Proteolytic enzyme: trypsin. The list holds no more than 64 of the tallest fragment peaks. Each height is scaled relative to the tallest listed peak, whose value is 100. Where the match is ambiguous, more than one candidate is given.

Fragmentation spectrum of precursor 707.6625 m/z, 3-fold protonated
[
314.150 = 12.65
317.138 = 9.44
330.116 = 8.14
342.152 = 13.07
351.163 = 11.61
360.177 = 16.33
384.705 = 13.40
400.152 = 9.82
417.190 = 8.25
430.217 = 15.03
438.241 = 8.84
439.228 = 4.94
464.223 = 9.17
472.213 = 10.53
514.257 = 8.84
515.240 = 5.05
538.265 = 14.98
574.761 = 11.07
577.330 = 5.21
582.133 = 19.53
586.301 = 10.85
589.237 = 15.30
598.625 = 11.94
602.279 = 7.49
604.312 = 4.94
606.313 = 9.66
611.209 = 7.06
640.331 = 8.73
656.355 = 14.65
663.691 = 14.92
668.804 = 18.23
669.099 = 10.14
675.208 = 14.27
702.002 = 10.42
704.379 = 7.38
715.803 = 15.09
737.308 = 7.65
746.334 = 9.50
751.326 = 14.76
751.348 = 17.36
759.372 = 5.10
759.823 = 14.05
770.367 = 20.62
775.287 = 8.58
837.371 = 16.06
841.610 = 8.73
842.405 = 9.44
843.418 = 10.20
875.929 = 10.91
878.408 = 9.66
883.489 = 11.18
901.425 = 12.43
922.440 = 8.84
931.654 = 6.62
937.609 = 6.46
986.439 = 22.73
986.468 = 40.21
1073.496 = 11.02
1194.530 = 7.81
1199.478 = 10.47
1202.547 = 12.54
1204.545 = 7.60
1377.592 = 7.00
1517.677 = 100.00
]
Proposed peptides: {"QTFAGVPSMESGSGEAFHPGK": "good"}
Elemental formula: C92H137N25O31S
Explained intensity: 29%
Cleavages seen: 8 of 20
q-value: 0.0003
Order not shown by the fragments: Q1-A4, G5-V6, P7-M9, G12-S13, G14-E15, A16-F17, H18-K21
Peak identities: 438.241 y4; 586.301 b6-H2O; 604.312 b6; 656.355 y6; 837.371 y17^2; 842.405 y8; 901.425 b9-H2O; 986.468 y10; 1073.496 y11; 1202.547 y12; 1517.677 y15